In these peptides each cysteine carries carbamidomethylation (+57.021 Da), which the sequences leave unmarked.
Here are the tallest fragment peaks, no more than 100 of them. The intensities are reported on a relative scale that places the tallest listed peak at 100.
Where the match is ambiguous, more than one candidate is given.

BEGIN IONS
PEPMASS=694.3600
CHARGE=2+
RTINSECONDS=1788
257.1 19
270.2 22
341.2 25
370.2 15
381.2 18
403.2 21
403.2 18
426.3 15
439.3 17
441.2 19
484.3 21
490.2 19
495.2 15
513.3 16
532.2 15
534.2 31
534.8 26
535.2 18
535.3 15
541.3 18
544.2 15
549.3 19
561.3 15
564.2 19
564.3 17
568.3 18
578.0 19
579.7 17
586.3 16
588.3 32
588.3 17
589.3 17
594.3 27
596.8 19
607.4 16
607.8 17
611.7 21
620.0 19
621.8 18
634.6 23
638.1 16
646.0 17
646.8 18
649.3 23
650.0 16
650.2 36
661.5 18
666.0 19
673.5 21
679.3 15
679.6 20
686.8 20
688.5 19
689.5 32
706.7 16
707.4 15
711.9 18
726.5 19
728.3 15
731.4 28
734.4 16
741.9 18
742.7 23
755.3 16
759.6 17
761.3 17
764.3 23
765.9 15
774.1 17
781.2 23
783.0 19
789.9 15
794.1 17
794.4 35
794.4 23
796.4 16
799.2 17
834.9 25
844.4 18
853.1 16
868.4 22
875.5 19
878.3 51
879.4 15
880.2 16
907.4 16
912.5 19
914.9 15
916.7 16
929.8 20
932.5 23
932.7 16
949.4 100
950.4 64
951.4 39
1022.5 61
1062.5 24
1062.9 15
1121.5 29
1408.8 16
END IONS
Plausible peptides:
* LVIIANNCSPMR (very likely)
PTMs: only the fixed ones | Molecular formula: C58H102N18O17S2 | Error: -4.1 ppm | Explained intensity: 19% | Bonds covered: 8 of 11 | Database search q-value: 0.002
Peak annotations: 949.4 y8, 950.4 y8+i, 878.3 y7, 650.2 y5, 588.3 y10^2, 1062.5 y9, 764.3 y6, 403.2 y3, 490.2 y4, 439.3 b4, 607.4 b6-17, 879.4 y7+i

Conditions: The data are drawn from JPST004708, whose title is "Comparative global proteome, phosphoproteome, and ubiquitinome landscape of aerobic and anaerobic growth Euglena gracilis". The sample material stems from Euglena gracilis. Sample details: strain: NIES-48; material: cells; treatment: anaerobic (sealed, dark, no shaking, 2 days); medium: nitrogen-free modified Cramer-Myers medium pH 3.5; extract: K-epsilon-GG ubiquitin remnant peptide enrichment; method: timsTOF HT, 60 min gradient, DDA. Proteins were digested with trypsin. Expect fragment mass errors of up to 0.5 m/z.